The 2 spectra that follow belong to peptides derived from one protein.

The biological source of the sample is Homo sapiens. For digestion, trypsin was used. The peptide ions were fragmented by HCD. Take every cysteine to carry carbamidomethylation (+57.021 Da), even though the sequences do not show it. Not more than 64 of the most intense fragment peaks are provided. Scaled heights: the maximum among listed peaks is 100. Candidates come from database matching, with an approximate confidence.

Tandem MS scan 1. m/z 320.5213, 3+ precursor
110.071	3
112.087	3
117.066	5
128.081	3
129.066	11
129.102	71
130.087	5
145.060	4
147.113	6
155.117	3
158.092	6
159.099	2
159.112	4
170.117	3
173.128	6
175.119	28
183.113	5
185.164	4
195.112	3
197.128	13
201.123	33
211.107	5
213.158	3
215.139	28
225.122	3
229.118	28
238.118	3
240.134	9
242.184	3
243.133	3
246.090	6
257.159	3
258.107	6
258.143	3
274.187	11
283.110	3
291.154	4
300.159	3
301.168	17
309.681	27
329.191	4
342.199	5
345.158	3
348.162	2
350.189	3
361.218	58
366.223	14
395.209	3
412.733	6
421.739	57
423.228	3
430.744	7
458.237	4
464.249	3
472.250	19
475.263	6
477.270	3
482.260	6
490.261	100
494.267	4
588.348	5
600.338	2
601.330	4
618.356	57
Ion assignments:
* 175.119 = y1
* 274.187 = y2
* 361.218 = y3
* 490.261 = y4
* 618.356 = y5
* 309.681 = y5++
* 366.223 = y6++
* 430.744 = y7++
* 229.118 = b2
* 342.199 = b3
* 158.092 = y1-NH3
* 257.159 = y2-NH3
* 472.250 = y4-H2O
* 601.330 = y5-NH3
* 301.168 = y5-NH3++
* 421.739 = y7-H2O++
* 211.107 = b2-H2O
* 201.123 = a2
* 215.139 = internal EI-CO
* 225.122 = internal EI-H2O
* 240.134 = internal KE-H2O
* 242.184 = internal IK
* 243.133 = internal EI
* 258.143 = internal KE
* 112.087 = imm(R-NH3)
First choice: VEIKESVR (confident)

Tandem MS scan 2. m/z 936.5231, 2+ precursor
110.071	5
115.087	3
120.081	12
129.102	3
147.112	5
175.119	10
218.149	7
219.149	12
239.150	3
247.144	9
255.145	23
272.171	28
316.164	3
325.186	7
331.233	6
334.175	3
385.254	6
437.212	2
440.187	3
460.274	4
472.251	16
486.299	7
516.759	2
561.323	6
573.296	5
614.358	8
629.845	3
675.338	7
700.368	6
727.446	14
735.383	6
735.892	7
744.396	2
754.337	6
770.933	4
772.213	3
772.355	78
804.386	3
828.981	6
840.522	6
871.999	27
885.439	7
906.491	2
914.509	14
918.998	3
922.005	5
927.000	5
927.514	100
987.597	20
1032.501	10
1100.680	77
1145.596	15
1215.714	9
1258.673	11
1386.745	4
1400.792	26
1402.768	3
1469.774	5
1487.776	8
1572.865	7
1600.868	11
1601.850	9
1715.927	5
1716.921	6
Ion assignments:
* 175.119 = y1
* 272.171 = y2
* 385.254 = y3
* 486.299 = y4
* 614.358 = y5
* 727.446 = y6
* 840.522 = y7
* 987.597 = y8
* 1100.680 = y9
* 1215.714 = y10
* 1400.792 = y12
* 871.999 = y15++
* 472.251 = b4
* 772.355 = b7
* 885.439 = b8
* 1032.501 = b9
* 516.759 = b9++
* 1145.596 = b10
* 573.296 = b10++
* 1258.673 = b11
* 629.845 = b11++
* 1386.745 = b12
* 1487.776 = b13
* 744.396 = b13++
* 1600.868 = b14
* 255.145 = y2-NH3
* 754.337 = b7-H2O
* 1469.774 = b13-H2O
* 735.383 = b13-H2O++
* 735.892 = b13-NH3++
* 1572.865 = a14
* 927.514 = p-H2O++
* 120.081 = imm(F)
First choice: ESVRGQDIFIIQTIPR (confident)

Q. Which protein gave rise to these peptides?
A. Phosphoribosyl pyrophosphate synthase-associated protein 1 (PRPSAP1, Q14558).

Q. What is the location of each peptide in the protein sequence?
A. VEIKESVR (49-56), ESVRGQDIFIIQTIPR (53-68).

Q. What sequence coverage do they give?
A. 20 of 356 residues; coverage 6%.